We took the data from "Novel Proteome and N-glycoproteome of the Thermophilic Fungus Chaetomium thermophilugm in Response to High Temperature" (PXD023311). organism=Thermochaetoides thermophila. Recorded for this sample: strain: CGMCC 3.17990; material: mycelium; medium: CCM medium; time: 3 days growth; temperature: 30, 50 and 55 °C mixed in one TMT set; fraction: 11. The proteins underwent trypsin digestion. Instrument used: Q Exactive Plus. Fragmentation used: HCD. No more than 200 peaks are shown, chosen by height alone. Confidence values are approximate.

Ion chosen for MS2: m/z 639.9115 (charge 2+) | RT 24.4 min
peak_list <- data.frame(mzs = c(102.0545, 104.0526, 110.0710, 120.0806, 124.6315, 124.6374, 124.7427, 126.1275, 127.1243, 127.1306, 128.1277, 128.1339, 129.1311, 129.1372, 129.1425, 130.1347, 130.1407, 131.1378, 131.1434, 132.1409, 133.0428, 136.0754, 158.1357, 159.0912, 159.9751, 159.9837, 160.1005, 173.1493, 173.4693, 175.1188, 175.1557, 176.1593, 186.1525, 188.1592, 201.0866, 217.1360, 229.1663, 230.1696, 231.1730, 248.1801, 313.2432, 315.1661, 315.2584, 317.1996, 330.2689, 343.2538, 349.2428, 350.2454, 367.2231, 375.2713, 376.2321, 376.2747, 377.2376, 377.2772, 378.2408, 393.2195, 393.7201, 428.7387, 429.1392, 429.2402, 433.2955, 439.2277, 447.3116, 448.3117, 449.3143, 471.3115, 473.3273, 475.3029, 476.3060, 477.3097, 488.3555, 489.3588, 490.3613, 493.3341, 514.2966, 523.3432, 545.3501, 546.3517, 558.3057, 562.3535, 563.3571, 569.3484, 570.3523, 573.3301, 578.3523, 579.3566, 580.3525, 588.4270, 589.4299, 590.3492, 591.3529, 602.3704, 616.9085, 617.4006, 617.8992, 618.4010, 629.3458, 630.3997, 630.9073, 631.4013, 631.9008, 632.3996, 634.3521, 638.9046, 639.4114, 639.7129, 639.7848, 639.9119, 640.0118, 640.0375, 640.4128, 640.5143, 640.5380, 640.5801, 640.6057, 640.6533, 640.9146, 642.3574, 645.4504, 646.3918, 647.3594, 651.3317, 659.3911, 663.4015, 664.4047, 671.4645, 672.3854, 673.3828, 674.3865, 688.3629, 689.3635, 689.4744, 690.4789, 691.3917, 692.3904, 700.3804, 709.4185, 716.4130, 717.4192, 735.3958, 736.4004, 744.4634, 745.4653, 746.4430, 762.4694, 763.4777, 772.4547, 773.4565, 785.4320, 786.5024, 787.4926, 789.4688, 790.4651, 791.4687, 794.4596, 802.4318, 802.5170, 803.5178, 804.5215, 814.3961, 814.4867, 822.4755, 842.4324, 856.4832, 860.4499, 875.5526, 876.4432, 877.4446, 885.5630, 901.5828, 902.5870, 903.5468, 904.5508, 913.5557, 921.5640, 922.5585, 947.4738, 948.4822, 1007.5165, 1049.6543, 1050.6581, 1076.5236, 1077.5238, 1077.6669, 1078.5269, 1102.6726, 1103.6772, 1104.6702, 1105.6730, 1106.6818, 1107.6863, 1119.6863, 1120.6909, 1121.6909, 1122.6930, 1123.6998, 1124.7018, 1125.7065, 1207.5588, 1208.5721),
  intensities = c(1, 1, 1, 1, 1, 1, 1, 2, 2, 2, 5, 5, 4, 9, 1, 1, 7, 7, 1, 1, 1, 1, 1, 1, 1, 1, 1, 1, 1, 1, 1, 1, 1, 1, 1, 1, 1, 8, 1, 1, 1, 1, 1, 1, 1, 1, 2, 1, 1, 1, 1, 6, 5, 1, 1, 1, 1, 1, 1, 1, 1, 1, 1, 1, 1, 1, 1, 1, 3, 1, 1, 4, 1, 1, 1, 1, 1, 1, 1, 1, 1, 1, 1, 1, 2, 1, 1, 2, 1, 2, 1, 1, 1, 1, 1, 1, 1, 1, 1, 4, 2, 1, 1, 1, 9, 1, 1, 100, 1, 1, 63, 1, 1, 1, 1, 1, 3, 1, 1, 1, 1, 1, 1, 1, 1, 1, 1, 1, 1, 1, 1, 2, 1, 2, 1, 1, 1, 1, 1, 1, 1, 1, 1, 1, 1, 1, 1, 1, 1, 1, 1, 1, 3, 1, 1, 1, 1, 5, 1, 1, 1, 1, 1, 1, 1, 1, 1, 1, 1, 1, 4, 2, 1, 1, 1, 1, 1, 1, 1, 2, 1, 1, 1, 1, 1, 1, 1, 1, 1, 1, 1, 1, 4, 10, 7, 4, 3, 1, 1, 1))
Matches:
  [TMT6plex]-FVNTVLK[TMT6plex] | firm, 99%
PTMs: a TMT 6/10/11-plex tag on the N-terminus and a TMT 6/10/11-plex tag on K7; Chemical formula: C55[13C]8H105N11[15N]2O14; Calculated monoisotopic mass: 1277.8113 Da; Mass error: -2.2 ppm; Explained intensity: 78%; Backbone bonds with an ion: 6 of 6; Protein's organism: Chaetomium thermophilum; Measured neutral mass: 1277.808 Da; Order not shown by the fragments: none
Marked peaks: 639.9119 = p++; 640.4128 = p++ iso1; 129.1372 = reporter; 230.1696 = tag ion; 131.1378 = reporter; 130.1407 = reporter; 376.2747 = y1; 377.2376 = b1; 128.1339 = reporter; 803.5178 = y5; 128.1277 = reporter; 129.1311 = reporter; 489.3588 = y2; 902.5870 = y6; 631.4013 = p-NH3++; 790.4651 = b5; 476.3060 = b2; 691.3917 = b4; 588.4270 = y3; 903.5468 = b6; 127.1306 = reporter; 127.1243 = reporter; 590.3492 = b3; 349.2428 = a1; 689.4744 = y4; 126.1275 = reporter; 631.9008 = p-NH3++ iso1; 630.9073 = p-H2O++; 791.4687 = b5 iso1; 804.5215 = y5 iso1; 904.5508 = b6 iso1; 377.2772 = y1 iso1; 378.2408 = b1 iso1; 490.3613 = y2 iso1; 762.4694 = a5; 663.4015 = a4; 692.3904 = b4 iso1; 120.0806 = imm(F); 772.4547 = b5-H2O; 130.1347 = reporter; 477.3097 = b2 iso1; 231.1730 = tag ion iso1; 591.3529 = b3 iso1; 589.4299 = y3 iso1; 690.4789 = y4 iso1; 562.3535 = a3; 673.3828 = b4-H2O; 350.2454 = a1 iso1; 131.1434 = reporter; 674.3865 = b4-H2O iso1; 315.1661 = VNT internal; 773.4565 = b5-H2O iso1; 664.4047 = a4 iso1; 132.1409 = reporter iso1; 763.4777 = a5 iso1; 129.1425 = reporter; 875.5526 = a6; 671.4645 = y4-H2O; 563.3571 = a3 iso1; 885.5630 = y6-NH3; 632.3996 = p-NH3++ iso2